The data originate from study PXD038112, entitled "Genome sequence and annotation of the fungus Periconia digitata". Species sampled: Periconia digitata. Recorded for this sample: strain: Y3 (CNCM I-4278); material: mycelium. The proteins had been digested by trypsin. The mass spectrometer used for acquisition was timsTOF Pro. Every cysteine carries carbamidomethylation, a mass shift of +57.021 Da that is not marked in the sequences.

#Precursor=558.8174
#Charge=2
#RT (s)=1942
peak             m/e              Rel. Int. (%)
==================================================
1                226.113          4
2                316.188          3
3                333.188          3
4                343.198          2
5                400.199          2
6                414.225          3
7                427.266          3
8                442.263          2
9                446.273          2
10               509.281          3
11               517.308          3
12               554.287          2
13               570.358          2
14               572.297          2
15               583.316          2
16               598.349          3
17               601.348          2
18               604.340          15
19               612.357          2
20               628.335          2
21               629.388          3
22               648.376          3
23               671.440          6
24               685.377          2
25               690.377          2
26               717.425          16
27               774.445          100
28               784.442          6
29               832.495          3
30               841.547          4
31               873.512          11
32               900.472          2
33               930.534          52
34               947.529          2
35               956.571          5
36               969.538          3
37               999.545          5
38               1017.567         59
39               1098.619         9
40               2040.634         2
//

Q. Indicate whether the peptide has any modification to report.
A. Negative.

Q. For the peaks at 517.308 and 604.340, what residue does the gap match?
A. A residue mass of 87.032, that of serine (S), matches the observed gap of 87.032.

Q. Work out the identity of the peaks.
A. 226.113 b3-H2O+; 333.188 y2+; 343.198 b4+; 446.273 y3+; 509.281 y10++; 517.308 y4+; 604.340 y5+; 717.425 y6+; 774.445 y7+; 784.442 b9+; 873.512 y8+; 930.534 y9+; 999.545 y10-H2O+; 1017.567 y10+

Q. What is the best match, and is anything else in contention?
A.
  VSGVGLSALWK - 99%

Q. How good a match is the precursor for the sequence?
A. Using the theoretical m/z of 558.8242, one obtains an error of -12.2 ppm.

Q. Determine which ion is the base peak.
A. You are looking at y7+ at m/z 774.445, which corresponds to the last 7 residues (GLSALWK), charge 1+.